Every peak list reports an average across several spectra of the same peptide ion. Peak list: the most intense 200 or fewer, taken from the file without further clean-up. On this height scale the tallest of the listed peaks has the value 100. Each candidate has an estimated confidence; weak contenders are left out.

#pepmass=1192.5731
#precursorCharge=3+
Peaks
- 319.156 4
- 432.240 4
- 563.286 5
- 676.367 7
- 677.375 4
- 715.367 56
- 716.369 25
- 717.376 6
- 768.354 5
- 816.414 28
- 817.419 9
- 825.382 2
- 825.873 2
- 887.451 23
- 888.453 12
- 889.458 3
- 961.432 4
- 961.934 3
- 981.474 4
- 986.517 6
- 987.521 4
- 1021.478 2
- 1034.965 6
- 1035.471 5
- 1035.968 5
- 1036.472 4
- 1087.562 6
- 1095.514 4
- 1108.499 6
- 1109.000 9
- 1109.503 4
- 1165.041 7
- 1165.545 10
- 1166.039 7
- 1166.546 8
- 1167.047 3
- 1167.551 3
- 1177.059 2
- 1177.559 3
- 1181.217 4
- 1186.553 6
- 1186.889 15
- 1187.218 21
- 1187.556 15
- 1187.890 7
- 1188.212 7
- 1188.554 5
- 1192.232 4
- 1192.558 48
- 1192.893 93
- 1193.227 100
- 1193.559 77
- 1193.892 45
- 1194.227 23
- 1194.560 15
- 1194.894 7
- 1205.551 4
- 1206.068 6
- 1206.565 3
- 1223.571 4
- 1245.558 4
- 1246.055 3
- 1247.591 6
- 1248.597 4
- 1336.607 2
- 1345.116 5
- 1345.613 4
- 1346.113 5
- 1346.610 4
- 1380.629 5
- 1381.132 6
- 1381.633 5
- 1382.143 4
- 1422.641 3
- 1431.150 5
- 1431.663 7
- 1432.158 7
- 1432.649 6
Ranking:
- HTAPGVLSM[+15.9949]ANAGPNTNGSQFFIC[+57.0215]TVATPWLDGK, 0.99
PTMs: oxidation on M9 and carbamidomethylation on C24
Chemical formula: C157H239N43O49S2
Backbone bonds with an ion: 18 of 33
Fragment matches: y3 at 319.156, y4 at 432.240, b6 at 563.286, b7 at 676.367, b7 13C at 677.375, y6 at 715.367, y6 13C at 716.369, y6 13C2 at 717.376, b16^2 at 768.354, y7 at 816.414, y7 13C at 817.419, b17^2 at 825.382, b17^2 13C at 825.873, y8 at 887.451, y8 13C at 888.453, y8 13C2 at 889.458, b20^2 at 961.432, b20^2 13C at 961.934, b10 at 981.474, y9 at 986.517, y9 13C at 987.521, b21^2 at 1034.965, b21^2 13C at 1035.471, b21^2 13C2 at 1035.968, b21^2 13C3 at 1036.472, y10 at 1087.562, b11 at 1095.514, b22^2 at 1108.499, b22^2 13C at 1109.000, b22^2 13C2 at 1109.503, b23^2 at 1165.041, b23^2 13C at 1165.545, b23^2 13C2 at 1166.039, b23^2 13C3 at 1166.546, y21^2 at 1177.059, y21^2 13C at 1177.559, precursor-H2O^3 at 1186.553, precursor-NH3^3 at 1186.889, precursor-NH3^3 13C at 1187.218, precursor-NH3^3 13C2 at 1187.556, precursor-NH3^3 13C3 at 1187.890, precursor^3 at 1192.558, precursor^3 13C at 1192.893, precursor^3 13C2 at 1193.227, precursor^3 13C3 at 1193.559, b13 at 1223.571, y11 at 1247.591, y11 13C at 1248.597, b26-NH3^2 at 1336.607, b26^2 at 1345.116, b26^2 13C at 1345.613, b26^2 13C2 at 1346.113, b26^2 13C3 at 1346.610, b27^2 at 1380.629, b27^2 13C at 1381.132, b27^2 13C2 at 1381.633, b27^2 13C3 at 1382.143, b28-NH3^2 at 1422.641, b28^2 at 1431.150, b28^2 13C at 1431.663, b28^2 13C2 at 1432.158, b28^2 13C3 at 1432.649

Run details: Biological source: Zea mays. Fragmentation was done with CID.